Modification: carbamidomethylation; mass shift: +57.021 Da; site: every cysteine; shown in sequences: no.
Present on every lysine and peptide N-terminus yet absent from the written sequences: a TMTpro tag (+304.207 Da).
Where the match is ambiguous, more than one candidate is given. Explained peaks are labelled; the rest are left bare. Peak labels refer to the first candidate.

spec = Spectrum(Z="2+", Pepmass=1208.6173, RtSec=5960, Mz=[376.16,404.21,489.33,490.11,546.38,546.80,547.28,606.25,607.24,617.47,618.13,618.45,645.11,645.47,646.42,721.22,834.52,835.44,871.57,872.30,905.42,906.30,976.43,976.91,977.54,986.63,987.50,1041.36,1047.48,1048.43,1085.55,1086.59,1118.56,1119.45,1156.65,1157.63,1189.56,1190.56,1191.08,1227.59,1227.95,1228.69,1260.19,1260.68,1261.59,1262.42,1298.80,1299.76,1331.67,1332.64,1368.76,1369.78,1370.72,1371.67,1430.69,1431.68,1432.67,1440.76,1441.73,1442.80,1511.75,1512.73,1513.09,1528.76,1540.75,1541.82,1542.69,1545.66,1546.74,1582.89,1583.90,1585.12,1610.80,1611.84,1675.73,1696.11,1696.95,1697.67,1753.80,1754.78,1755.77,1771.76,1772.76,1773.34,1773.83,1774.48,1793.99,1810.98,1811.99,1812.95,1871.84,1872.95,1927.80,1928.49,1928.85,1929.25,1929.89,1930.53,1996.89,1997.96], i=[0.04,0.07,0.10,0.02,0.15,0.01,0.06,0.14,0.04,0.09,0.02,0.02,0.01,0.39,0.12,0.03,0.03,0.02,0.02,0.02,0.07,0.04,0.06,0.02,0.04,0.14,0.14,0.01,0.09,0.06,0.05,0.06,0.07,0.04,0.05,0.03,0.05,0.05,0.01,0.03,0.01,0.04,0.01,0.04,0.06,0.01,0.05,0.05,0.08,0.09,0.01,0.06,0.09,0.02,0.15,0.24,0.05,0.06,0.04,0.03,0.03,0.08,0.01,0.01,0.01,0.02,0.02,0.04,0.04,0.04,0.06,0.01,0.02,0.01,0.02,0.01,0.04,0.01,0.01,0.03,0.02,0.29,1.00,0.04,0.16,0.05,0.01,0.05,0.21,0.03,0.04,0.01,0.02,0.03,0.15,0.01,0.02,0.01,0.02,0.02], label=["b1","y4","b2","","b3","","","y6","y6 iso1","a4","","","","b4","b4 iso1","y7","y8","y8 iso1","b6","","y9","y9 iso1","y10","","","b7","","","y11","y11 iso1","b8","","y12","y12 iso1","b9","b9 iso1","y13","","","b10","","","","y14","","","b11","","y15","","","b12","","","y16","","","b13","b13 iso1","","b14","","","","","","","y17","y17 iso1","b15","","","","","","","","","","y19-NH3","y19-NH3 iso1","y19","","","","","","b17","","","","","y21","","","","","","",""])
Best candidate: ALGVPEDVAAAAAAALDSDGDGR [very strong, 99%]
Formula: C95[13C]7H167N27[15N]2O38 | Error: -0.1 ppm | Backbone bonds with an ion: 17 of 22 | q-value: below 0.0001 | Organism: Streptomyces formicae | Neutral mass: 2415.220 Da | Order taken from the database: P5-E6, S18-D19, G20-R23

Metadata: organism=Streptomyces formicae. Recorded for this sample: material: whole-cell biomass; medium: SFM agar; time: 5 days growth. Proteolysis: trypsin. Mass spectrometer: Orbitrap Eclipse. Fragmentation method: CID. MS2 resolution: low (0.5 m/z tolerance).